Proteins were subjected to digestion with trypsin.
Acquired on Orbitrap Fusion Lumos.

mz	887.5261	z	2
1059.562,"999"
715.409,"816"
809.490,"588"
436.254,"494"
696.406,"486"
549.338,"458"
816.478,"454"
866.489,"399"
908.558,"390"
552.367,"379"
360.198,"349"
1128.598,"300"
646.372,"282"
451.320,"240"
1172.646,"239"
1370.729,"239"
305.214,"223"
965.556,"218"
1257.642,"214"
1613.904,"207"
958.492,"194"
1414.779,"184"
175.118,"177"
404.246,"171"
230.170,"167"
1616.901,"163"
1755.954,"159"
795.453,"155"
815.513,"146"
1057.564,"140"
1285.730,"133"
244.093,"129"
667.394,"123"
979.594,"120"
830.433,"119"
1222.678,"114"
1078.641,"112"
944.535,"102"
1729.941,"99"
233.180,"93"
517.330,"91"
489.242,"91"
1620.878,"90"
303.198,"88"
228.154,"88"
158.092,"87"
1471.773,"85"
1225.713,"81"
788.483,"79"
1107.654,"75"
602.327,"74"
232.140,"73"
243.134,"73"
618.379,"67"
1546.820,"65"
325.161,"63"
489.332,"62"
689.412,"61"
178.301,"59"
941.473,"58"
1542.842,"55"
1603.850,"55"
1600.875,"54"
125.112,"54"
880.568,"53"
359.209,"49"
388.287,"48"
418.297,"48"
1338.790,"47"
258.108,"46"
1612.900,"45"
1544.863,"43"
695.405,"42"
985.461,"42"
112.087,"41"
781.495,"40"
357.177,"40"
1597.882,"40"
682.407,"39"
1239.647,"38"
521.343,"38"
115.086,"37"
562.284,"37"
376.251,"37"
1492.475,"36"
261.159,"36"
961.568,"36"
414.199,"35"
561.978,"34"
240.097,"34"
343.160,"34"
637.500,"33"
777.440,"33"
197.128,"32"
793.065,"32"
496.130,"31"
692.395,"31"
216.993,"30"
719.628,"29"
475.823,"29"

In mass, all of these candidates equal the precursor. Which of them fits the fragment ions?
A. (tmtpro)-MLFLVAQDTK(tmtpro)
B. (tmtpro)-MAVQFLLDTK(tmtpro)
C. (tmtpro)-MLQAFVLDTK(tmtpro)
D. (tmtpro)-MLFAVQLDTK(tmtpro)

Answer: A ((tmtpro)-MLFLVAQDTK(tmtpro)). The b and y ion matches total 17 for A, 7 for B, 9 for C and 11 for D.

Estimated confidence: 0.99
Fragment ions:
- 451.32: y1
- 552.37: y2
- 667.39: y3
- 795.45: y4
- 866.49: y5
- 965.56: y6
- 1078.64: y7
- 1225.71: y8
- 1338.79: y9
- 436.25: b1
- 549.34: b2
- 696.41: b3
- 809.49: b4
- 908.56: b5
- 979.59: b6
- 1107.65: b7
- 1222.68: b8
- 777.44: y4-H2O
- 521.34: a2
- 781.50: a4
- 880.57: a5
- 414.20: int. VAQD
- 305.21: cleaved tag